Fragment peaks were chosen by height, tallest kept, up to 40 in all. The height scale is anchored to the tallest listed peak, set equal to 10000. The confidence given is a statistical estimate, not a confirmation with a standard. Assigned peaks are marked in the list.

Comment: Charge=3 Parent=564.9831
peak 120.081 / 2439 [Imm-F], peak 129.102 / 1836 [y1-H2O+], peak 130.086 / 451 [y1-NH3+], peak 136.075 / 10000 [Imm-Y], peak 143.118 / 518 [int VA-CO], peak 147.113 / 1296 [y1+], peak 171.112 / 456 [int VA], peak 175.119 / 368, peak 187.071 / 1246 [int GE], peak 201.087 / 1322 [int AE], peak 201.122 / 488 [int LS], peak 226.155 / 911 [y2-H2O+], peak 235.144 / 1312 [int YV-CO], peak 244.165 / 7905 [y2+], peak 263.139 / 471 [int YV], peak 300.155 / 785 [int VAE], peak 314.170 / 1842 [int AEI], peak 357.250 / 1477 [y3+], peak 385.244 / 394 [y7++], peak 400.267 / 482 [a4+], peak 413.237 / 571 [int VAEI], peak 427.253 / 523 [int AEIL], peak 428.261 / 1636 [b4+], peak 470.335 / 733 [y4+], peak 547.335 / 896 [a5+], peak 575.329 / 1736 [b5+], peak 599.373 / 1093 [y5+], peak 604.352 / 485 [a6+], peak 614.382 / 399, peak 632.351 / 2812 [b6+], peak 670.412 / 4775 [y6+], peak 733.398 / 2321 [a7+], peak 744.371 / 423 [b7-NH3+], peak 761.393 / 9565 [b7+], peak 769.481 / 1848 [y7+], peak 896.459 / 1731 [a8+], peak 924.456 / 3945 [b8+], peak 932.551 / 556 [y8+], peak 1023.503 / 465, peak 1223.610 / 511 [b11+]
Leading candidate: RLSAFGEYVAEILPK [almost certain]
PTMs: none
Precursor error: +1.7 ppm
Intensity explained: 98%
Bonds covered: 11 of 14
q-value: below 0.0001
Measured neutral mass: 1691.927 Da

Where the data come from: The sample material stems from Rattus norvegicus. Experimental condition: material: cardiac mitochondria; treatment: ex vivo ischemia-reperfusion; medium: hyperglycemic Krebs-Henseleit buffer. Digestion enzyme: trypsin. Instrument = Q Exactive HF.